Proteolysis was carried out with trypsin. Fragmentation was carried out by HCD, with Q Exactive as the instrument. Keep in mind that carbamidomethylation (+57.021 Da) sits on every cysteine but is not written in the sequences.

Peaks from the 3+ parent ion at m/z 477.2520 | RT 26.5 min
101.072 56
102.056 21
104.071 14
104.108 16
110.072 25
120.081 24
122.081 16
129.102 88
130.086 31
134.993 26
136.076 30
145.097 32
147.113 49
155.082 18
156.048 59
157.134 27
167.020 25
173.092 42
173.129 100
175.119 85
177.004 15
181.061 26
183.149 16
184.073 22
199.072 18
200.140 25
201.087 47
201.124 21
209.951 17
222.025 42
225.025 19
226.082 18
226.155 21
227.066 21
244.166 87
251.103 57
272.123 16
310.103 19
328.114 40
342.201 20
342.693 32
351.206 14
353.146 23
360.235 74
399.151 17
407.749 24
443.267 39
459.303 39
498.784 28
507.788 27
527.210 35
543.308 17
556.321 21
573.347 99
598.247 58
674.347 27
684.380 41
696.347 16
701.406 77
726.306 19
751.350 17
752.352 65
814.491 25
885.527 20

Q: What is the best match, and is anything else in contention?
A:
  QDTAEALQNVGKR | very strong

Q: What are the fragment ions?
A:
a1	101.072
Imm-E	102.056
internal-TA-CO	145.097
internal-TA-H2O	155.082
internal-TA	173.092
y1	175.119
internal-AE	201.087
b2-H2O	226.082
b2-NH3	227.066
internal-AEA	272.123
b3-NH3	328.114
y6-NH3 2+	342.693
y6 2+	351.206
y3	360.235
b4-NH3	399.151
y7 2+	407.749
y8 2+	443.267
y4	459.303
y9-H2O 2+	498.784
y9 2+	507.788
b5-H2O	527.210
y10 2+	543.308
y5-NH3	556.321
y5	573.347
b6-H2O	598.247
y6-NH3	684.380
y6	701.406
y7	814.491
y8	885.527

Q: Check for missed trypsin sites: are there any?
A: Cleavage was missed after K12, for a total of 1.

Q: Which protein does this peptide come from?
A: Prefoldin subunit 6 (BOX15_Mlig032216g1, A0A267EN28), residues 61 to 73 (not unique: other genes encoding it, 1).